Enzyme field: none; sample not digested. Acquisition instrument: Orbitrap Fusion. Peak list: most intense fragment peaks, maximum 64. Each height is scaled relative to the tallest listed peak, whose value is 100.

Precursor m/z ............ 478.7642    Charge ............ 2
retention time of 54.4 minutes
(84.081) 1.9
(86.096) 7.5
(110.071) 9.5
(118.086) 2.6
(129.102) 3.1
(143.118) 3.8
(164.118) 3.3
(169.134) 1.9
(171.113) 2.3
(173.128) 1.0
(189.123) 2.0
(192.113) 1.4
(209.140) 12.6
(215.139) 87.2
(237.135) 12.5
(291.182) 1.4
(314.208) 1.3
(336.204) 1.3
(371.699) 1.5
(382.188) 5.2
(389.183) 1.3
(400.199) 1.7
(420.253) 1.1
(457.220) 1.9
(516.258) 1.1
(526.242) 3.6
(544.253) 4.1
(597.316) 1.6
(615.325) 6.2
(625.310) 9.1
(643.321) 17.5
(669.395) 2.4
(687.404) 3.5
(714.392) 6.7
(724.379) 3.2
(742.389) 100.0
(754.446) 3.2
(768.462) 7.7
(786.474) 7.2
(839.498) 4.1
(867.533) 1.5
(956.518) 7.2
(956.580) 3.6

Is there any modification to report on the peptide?
None.

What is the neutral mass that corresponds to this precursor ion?
Applying (m/z − 1.00728) × 2 yields 955.514 Da.

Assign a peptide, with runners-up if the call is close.
HVYGSVVPV (99%)

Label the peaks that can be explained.
110.071 [H immonium] | 118.086 [y1] | 209.140 [a2] | 215.139 [y2] | 237.135 [b2] | 314.208 [y3] | 371.699 [b7++] | 382.188 [b3-H2O] | 400.199 [b3] | 457.220 [b4] | 516.258 [a5] | 526.242 [b5-H2O] | 544.253 [b5] | 615.325 [a6] | 625.310 [b6-H2O] | 643.321 [b6] | 714.392 [a7] | 724.379 [b7-H2O] | 742.389 [b7] | 956.518 [precursor]

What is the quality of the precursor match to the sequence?
m/z (calc) = 478.7636; error = +1.2 ppm.